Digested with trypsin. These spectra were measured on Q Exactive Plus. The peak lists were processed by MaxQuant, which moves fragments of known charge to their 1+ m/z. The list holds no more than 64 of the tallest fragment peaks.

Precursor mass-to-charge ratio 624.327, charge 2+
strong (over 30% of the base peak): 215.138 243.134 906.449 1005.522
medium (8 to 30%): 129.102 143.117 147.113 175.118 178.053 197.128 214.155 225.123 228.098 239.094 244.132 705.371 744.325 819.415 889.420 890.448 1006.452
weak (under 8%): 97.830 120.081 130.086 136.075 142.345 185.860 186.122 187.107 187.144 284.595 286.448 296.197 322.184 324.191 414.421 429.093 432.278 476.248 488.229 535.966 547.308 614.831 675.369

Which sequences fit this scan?
ELVSNGTDATLK
Estimated probability: 99%
Also possible: nothing close

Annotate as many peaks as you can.
129.102 y1-H2O, 130.086 y1-NH3, 147.113 y1, 187.107 int(VS), 215.138 a2, 225.123 b2-H2O, 243.134 b2, 324.191 b3-H2O, 432.278 y4, 547.308 y5, 705.371 y7, 819.415 y8, 889.420 y9-NH3, 906.449 y9, 1005.522 y10

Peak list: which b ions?
b2.

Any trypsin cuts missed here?
Zero missed sites.